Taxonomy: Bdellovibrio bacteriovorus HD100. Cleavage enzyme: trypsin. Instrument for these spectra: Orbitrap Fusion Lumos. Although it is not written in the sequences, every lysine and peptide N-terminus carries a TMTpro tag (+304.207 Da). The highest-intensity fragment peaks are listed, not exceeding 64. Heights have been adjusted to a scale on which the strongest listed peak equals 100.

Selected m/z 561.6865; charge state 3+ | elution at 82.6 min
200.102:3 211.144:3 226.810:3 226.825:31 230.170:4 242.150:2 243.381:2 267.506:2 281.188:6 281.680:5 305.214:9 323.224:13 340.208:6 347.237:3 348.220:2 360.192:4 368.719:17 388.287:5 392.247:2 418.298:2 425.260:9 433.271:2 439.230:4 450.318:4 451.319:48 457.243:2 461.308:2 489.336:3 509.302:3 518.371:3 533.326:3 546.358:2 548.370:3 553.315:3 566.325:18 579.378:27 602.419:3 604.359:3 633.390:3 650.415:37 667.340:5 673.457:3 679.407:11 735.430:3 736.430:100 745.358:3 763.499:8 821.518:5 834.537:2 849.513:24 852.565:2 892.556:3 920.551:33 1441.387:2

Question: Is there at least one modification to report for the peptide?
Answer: No modification to report.

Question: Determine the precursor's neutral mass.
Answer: The expression (m/z − 1.00728) × 3 evaluates to 1682.038 Da.

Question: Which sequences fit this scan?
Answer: GFGLGLAIAQK, 99%

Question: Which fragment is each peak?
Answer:
y1	451.319
y2	579.378
y3	650.415
y4	763.499
y5	834.537
b2	509.302
b3	566.325
b4	679.407
b5	736.430
b6	849.513
b7	920.551
y2-NH3++	281.680
y3-NH3	633.390
a6	821.518
a7	892.556
int. AQ	200.102
int. GLA	242.150
intact tag	305.214

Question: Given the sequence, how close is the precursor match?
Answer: The mass error is 0.0 ppm, as the calculated m/z is 561.6865.

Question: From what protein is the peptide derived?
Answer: histidine kinase (Bd2576, Q6MK37), residues 447 to 457.

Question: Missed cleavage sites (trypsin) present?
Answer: No site was missed.